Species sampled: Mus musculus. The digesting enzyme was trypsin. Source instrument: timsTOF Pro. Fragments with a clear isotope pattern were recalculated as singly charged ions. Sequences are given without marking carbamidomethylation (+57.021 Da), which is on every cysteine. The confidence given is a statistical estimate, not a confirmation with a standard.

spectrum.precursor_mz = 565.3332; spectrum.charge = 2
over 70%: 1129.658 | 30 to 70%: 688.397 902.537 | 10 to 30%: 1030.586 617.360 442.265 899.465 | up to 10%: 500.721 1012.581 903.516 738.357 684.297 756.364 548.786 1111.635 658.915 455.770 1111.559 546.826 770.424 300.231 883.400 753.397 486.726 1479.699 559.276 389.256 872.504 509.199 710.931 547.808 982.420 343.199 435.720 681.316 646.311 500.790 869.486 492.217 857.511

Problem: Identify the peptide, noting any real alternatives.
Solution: VQK[+86.0368]ALDITR
Assignment confidence: 90%

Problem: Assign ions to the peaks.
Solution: b3 (442.265), y5 (617.360), y6 (688.397), y7 (902.537), y8-H2O (1012.581), y8 (1030.586), precursor (1129.658)

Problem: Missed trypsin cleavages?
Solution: There are none.